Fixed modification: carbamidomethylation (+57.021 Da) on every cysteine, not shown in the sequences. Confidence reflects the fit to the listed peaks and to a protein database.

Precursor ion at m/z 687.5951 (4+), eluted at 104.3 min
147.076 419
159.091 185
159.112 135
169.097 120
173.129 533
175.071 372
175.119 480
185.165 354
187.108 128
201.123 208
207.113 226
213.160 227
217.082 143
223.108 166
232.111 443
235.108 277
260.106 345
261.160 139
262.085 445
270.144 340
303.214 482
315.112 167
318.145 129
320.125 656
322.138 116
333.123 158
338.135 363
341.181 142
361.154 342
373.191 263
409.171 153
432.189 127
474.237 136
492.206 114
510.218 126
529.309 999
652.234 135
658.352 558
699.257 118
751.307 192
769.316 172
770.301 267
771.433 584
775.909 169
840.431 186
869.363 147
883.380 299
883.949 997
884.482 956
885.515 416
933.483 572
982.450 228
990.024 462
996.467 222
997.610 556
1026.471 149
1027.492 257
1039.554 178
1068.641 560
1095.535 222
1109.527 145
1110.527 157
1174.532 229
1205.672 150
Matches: {"SSYATCVLVSEEDTHAIIIEPEKR": 0.99}
Modified residues: only the fixed ones | Elemental formula: C118H191N31O42S | Mass error: +1.1 ppm | Intensity explained: 70% | Backbone bonds with an ion: 17 of 23 | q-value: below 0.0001 | Protein match: Fructose-1,6-bisphosphatase 1 (Fbp1, P19112) | Organism: Rattus norvegicus | Order not fixed by the main ion series: E12-H15, P21-E22
Marked peaks: y1 +R = 175.119 | y2 +K = 303.214 | y4 +PE = 529.309 | y5 +E = 658.352 | y6 +I = 771.433 | y8 +II = 997.610 | y9 +A = 1068.641 | y13^2 = 775.909 | y14^2 +E = 840.431 | y15^2 +S = 883.949 | y16^2 +V = 933.483 | y17^2 +L = 990.024 | y18^2 +V = 1039.554 | b2 +SS = 175.071 | b3 +Y = 338.135 | b4 +A = 409.171 | b5 +T = 510.218 | b7 +CV = 769.316 | b3-H2O = 320.125 | b5-H2O = 492.206 | b6-H2O = 652.234 | b7-H2O = 751.307 | a2 = 147.076 | internal VS-CO = 159.112 | internal VS-H2O = 169.097 | internal VL-CO = 185.165 | internal VS = 187.108 | internal YA-CO = 207.113 | internal VL = 213.160 | internal SE = 217.082 | internal CV-CO = 232.111 | internal YA = 235.108 | internal CV = 260.106 | internal TC = 262.085 | internal ATC-H2O = 315.112 | internal SYA = 322.138 | internal ATC = 333.123 | internal TCV = 361.154 | internal CVL = 373.191 | internal ATCV = 432.189 | internal TCVL = 474.237

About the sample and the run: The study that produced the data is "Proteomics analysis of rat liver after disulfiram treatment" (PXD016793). Taxonomy: Rattus norvegicus. Sample conditions: strain: Sprague-Dawley; material: liver; treatment: disulfiram; dose: 100 mg/kg body weight; medium: standard diet; time: 12 weeks. Proteins were cut into peptides with trypsin. The peptide ions were fragmented by HCD; the mass spectrometer was Q Exactive.